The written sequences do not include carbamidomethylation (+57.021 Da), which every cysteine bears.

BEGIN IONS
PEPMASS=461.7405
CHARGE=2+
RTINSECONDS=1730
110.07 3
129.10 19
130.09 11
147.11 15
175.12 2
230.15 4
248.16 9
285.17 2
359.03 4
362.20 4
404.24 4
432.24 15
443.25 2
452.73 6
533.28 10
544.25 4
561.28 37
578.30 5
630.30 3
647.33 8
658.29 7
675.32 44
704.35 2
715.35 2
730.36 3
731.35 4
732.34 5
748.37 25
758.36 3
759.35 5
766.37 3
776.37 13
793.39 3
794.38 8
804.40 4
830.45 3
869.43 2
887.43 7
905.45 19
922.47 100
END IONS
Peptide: RAGFENTK, 99%
Molecular formula: C39H63N13O13 | Cleavages seen: 6 of 7 | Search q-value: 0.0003 | Neutral mass: 921.466 Da | Order not fixed by the main ion series: A2-G3
Peak identities: 922.47 prec, 675.32 b6, 561.28 b5, 748.37 a7, 129.10 y1-H2O, 147.11 y1, 432.24 b4, 776.37 b7, 130.09 y1-NH3, 533.28 a5, 248.16 y2, 647.33 a6, 658.29 b6-NH3, 452.73 prec-H2O²⁺, 759.35 b7-NH3, 404.24 a4, 544.25 b5-NH3, 230.15 y2-H2O, 362.20 y3, 758.36 b7-H2O, 766.37 y7, 285.17 b3

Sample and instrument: Digest: trypsin. Tandem mass spectra were obtained on Orbitrap Exploris 480.